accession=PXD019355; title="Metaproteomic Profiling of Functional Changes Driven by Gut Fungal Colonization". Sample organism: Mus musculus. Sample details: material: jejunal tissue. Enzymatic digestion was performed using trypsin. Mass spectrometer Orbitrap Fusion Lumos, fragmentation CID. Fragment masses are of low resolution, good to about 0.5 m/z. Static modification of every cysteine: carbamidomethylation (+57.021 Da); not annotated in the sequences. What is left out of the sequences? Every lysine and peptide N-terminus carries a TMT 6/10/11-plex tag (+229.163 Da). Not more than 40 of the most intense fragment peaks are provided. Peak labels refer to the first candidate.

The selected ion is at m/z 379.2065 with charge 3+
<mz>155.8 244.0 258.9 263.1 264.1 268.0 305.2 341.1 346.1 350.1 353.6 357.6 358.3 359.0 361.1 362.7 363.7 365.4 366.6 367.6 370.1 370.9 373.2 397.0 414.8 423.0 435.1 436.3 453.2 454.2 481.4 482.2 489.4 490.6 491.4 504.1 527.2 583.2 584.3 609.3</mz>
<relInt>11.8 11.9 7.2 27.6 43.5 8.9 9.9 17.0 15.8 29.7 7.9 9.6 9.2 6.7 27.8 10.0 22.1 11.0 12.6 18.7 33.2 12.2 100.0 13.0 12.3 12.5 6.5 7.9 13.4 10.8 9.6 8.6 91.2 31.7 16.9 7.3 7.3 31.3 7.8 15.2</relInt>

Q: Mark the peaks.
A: 155.8: y(1); 397.0: y(3); 264.1: y(4)^2; 583.2: y(5); 370.1: b(5)^2; 436.3: b(2)-18; 373.2: precursor-18^3; 584.3: y(5) 13C

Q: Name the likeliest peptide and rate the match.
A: HSVGELQH
Estimated probability: 95%